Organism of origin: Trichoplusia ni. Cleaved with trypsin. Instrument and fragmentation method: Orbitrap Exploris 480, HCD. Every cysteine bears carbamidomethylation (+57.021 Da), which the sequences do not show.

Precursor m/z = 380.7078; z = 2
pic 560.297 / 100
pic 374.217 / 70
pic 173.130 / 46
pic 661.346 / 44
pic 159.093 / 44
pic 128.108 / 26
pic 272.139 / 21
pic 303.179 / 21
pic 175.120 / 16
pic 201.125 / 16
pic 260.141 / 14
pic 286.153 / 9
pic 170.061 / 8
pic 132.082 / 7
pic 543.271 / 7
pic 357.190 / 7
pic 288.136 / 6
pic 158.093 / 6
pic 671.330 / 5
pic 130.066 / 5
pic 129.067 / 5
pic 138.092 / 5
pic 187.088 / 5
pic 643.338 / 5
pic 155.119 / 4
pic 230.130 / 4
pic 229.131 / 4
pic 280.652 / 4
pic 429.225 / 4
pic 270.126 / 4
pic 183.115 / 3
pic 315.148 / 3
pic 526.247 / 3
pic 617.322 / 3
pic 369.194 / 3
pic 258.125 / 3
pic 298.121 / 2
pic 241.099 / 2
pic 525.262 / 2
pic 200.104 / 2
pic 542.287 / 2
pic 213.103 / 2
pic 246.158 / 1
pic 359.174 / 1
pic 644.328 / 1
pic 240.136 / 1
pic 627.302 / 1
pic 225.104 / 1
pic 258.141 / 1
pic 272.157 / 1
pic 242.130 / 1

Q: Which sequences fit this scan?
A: VTWAGAR - 99%

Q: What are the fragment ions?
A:
* 560.297 = y5
* 374.217 = y4
* 173.130 = a2
* 661.346 = y6
* 159.093 = imm W
* 272.139 = y5-NH3^2+
* 303.179 = y3
* 175.120 = y1
* 201.125 = b2
* 260.141 = TW-CO internal
* 286.153 = y3-NH3
* 543.271 = y5-NH3
* 357.190 = y4-NH3
* 288.136 = TW internal
* 158.093 = y1-NH3
* 129.067 = AG internal
* 643.338 = y6-H2O
* 230.130 = WA-CO internal
* 229.131 = y2-NH3
* 280.652 = y5^2+
* 270.126 = TW-H2O internal
* 183.115 = b2-H2O
* 315.148 = WAG internal
* 369.194 = b3-H2O
* 258.125 = WA internal
* 200.104 = AGA internal
* 246.158 = y2
* 359.174 = TWA internal